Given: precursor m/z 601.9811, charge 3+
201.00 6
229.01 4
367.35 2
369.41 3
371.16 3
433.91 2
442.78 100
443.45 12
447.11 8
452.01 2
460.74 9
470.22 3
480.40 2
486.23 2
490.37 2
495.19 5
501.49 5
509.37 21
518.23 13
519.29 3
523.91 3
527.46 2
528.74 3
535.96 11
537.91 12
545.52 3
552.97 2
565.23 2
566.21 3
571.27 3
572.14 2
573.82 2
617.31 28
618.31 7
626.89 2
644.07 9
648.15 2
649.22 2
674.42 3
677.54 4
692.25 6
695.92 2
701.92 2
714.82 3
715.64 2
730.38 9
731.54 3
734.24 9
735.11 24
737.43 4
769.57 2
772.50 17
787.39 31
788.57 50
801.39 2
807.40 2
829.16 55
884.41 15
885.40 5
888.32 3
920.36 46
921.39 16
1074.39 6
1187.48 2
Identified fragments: 518.23 y4, 617.31 y5, 730.38 y6, 787.39 y7, 884.41 y8, 442.78 y8(2+), 535.96 y9(2+), 714.82 y12(2+), 788.57 y13(2+), 229.01 b2, 734.24 b6, 920.36 b7, 460.74 b7(2+), 509.37 b8(2+), 1074.39 b9, 537.91 b9(2+), 1187.48 b10, 644.07 b11(2+), 772.50 b13(2+), 829.16 b14(2+), 528.74 b9-H2O(2+), 201.00 a2, 519.29 y4+i, 618.31 y5+i, 731.54 y6+i, 885.40 y8+i, 921.39 b7+i
Peptide: DIFRSDWPGLVKELE
P(correct): 0.99
Molecular formula: C83H126N20O25
Theoretical neutral mass: 1802.9203 Da
Precursor error: +0.6 ppm
Intensity explained: 78%
Source protein: ATP-dependent 6-phosphofructokinase (pfk1, O42938)
Position in protein: 305-319
Species: Schizosaccharomyces pombe

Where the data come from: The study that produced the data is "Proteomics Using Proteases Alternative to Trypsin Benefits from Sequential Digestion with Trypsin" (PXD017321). organism=Schizosaccharomyces pombe OY26. The sample: strain: oy26; material: whole cell lysate; extract: in-gel digest with AspN. Proteolytic enzyme: Asp-N. Which instrument and fragmentation? LTQ Orbitrap Elite and CID. MS2 resolution: low (0.5 m/z tolerance).